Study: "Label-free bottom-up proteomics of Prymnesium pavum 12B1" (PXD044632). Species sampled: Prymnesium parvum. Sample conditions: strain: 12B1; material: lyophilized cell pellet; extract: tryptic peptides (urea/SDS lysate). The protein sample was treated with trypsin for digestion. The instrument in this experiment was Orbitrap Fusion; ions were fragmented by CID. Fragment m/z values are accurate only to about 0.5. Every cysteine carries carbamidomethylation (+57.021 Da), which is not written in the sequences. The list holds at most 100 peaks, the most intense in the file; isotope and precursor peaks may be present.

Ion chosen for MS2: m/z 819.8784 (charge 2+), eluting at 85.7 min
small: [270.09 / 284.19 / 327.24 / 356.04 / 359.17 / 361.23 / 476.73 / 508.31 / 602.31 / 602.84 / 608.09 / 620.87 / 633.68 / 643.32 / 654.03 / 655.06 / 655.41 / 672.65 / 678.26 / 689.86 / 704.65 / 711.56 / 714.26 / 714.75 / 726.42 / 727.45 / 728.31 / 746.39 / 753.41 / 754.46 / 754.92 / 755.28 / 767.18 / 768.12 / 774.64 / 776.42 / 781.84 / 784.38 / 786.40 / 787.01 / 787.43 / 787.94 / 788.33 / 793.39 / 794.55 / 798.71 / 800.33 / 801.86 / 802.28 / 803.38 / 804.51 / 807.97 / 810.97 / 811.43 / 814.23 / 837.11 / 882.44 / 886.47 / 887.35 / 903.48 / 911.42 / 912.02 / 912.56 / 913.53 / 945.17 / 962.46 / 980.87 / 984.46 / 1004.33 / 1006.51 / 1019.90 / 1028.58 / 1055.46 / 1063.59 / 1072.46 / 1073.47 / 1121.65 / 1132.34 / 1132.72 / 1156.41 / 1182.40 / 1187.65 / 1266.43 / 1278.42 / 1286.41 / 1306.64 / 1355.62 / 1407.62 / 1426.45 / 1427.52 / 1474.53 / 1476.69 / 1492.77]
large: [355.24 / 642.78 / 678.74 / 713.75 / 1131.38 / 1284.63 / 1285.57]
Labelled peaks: 361.23 [y3 +EGR], 508.31 [y4 +F], 655.41 [y5 +F], 726.42 [y6 +A], 886.47 [y7 +C], 1072.46 [y9 +GE], 1284.63 [y11 +PD], 642.78 [y11²⁺], 1355.62 [y12 +A], 678.74 [y12²⁺], 713.75 [y13²⁺ +A], 284.19 [b3 +LVA], 355.24 [b4 +A], 753.41 [b8], 984.46 [b10 +CA], 1131.38 [b11 +F], 1407.62 [b13 +FE], 1055.46 [y9-NH3], 754.46 [y14-H2O²⁺], 327.24 [a4], 887.35 [y7 isotope], 1073.47 [y9 isotope], 1132.34 [b11 isotope], 1285.57 [y11 isotope]
Possible sequences:
1. LVAAPDGECAFFEGR - 99%
Modifications: only the fixed ones
Calculated mass: 1637.7508 Da
Explained intensity: 58%
Bond coverage: 10 of 14
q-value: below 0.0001
Protein: NADH:ubiquinone oxidoreductase intermediate-associated protein 30 domain-containing protein (AB1Y20_017533, A0AB34JPF3)
Protein's organism: Prymnesium parvum